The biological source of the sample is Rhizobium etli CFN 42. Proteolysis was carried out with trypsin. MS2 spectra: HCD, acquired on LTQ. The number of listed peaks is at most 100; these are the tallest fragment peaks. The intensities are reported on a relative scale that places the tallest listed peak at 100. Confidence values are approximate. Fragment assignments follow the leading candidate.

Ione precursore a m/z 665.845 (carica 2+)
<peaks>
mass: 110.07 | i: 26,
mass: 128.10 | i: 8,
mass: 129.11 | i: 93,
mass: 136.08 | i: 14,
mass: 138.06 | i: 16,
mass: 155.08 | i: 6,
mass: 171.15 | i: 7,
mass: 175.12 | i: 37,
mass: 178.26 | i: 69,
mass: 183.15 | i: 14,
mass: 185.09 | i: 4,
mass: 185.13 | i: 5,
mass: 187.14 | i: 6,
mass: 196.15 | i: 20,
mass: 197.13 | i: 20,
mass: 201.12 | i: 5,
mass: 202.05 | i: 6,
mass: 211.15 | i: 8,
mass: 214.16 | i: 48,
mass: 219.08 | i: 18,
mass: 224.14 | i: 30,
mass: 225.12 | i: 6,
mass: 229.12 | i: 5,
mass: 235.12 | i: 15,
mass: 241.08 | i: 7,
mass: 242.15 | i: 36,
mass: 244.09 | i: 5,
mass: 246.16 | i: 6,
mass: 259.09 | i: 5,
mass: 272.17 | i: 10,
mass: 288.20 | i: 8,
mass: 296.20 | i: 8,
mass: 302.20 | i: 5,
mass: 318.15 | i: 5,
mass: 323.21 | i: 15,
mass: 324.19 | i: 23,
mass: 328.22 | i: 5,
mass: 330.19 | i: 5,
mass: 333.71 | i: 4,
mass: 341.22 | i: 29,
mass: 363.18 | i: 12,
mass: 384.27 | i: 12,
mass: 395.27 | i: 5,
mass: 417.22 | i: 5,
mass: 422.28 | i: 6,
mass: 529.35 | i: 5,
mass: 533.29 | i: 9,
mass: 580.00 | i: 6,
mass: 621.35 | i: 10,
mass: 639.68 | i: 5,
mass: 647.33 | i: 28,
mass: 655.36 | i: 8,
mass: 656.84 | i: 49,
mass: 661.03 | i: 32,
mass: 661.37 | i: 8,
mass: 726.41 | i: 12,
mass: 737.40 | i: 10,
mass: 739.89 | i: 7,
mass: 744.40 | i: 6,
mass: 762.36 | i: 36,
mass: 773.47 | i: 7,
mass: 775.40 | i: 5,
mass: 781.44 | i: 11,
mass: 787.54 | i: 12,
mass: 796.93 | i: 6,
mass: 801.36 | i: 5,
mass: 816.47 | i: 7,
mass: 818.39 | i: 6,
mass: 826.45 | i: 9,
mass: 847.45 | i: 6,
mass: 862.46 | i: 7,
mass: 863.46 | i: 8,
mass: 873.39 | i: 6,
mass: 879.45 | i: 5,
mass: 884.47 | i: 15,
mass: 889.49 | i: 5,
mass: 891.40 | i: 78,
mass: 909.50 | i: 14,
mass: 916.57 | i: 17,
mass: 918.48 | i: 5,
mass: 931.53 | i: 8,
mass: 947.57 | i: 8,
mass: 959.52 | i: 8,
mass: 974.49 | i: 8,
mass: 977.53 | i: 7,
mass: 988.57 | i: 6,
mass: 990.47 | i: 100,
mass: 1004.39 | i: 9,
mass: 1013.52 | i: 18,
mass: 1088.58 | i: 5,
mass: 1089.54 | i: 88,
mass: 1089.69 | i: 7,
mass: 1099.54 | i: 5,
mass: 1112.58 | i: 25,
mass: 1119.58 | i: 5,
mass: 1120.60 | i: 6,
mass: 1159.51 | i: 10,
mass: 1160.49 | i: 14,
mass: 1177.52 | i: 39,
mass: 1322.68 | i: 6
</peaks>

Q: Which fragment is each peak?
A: 175.12 (y1 +R), 363.18 (y3 +GM), 533.29 (y5 +GI), 647.33 (y6 +N), 762.36 (y7 +D), 891.40 (y8 +E), 990.47 (y9 +V), 1089.54 (y10 +V), 242.15 (b2 +QL), 341.22 (b3 +V), 873.39 (y8-H2O), 224.14 (b2-H2O), 225.12 (b2-NH3), 323.21 (b3-H2O), 324.19 (b3-NH3), 422.28 (b4-H2O), 214.16 (a2), 656.84 (prec-H2O++), 201.12 (internal-VE-CO), 229.12 (internal-VE)

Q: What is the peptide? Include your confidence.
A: QLVVEDNGIGMR
Confidence: 99%

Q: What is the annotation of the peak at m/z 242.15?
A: m/z 242.15 = b2; the first 2 residues (QL), charge 1+.